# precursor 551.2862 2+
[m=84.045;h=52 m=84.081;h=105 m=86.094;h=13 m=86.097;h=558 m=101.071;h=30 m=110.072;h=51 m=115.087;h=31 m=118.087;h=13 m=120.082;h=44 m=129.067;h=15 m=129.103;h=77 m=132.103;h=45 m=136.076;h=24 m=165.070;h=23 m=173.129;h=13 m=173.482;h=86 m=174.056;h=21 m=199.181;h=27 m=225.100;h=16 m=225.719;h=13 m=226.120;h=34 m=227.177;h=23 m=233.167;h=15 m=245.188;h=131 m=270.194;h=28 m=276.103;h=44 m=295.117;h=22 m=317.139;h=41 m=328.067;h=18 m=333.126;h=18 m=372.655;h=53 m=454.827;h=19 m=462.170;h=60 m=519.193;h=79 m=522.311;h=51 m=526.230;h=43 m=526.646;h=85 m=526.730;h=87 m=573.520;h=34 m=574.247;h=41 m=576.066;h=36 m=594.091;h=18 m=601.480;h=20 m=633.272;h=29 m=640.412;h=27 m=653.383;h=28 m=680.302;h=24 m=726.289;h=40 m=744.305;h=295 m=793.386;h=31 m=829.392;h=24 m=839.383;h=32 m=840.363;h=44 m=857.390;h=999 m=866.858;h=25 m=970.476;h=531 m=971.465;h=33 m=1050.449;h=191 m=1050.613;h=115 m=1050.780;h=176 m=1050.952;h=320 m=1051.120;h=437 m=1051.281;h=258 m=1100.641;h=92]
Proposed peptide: M[Oxidation]QGEGPQLLL
How sure: secure
Modified residues: oxidation on M1; Theoretical neutral mass: 1100.5536 Da; Cleavages seen: 7 of 9; Source protein: Large proline-rich protein BAG6 (BAG6, P46379); Taxon: Homo sapiens
Peak identities: 84.045 is imm. E-H2O | 86.097 is imm. L/I | 101.071 is imm. Q | 132.103 is y1 | 226.120 is internal PQ | 227.177 is y2-H2O | 245.188 is y2 | 276.103 is b2 | 333.126 is b3 | 462.170 is b4 | 519.193 is b5 | 640.412 is y6 | 680.302 is b7-CH4SO | 726.289 is b7-H2O | 744.305 is b7 | 793.386 is b8-CH4SO | 829.392 is a8 | 839.383 is b8-H2O | 840.363 is b8-NH3 | 857.390 is b8 | 970.476 is b9

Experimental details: Sample species: Homo sapiens. HLA-I complexes from SK-N-MC/HLA-A*02:01 cells were immunoprecipitated (bb7.2 then w6/32) and acid-eluted. Peptides were fractionated on monolithic C18 RP-HPLC into pools, then analysed label-free on an Orbitrap Fusion. Sample preparation did not include digestion with a protease. The instrument in this experiment was Orbitrap Fusion.